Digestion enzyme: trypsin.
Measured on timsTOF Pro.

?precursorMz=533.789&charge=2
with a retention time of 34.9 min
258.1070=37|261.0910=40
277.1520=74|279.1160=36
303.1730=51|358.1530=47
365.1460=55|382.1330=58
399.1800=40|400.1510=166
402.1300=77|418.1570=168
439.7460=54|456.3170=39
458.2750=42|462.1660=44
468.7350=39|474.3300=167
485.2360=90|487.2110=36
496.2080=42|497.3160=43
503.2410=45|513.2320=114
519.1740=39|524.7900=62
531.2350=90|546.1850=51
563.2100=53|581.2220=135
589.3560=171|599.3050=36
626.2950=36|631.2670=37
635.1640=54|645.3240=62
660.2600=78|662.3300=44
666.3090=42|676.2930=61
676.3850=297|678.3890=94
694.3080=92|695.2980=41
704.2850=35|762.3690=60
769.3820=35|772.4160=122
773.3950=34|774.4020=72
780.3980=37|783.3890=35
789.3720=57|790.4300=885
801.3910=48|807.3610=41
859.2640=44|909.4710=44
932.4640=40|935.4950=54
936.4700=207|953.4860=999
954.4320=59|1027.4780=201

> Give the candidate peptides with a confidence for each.
IYNSDTILK
Reliability: very strong, 99%
Alternative assignments: none

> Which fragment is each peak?
y4 = 474.3300, y5 +D = 589.3560, y6 +S = 676.3850, y7 +N = 790.4300, y8 +Y = 953.4860, b2 +IY = 277.1520, b6 = 694.3080, y4-H2O = 456.3170, y7-H2O = 772.4160, y7-NH3 = 773.3950, y8-H2O = 935.4950, y8-NH3 = 936.4700, y8-NH3++ = 468.7350, b6-H2O = 676.2930, b7-H2O = 789.3720, a6 = 666.3090, p-H2O++ = 524.7900, YNS internal = 365.1460, NSDT internal = 418.1570

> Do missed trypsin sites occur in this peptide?
It has none.

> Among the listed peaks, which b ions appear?
b2 and b6.

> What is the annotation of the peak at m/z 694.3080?
m/z: 694.3080 | Ion: b6 | Description: the first 6 residues (IYNSDT), charge 1+

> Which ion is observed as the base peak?
m/z 953.4860 corresponds to y8, i.e. the last 8 residues (YNSDTILK), charge 1+.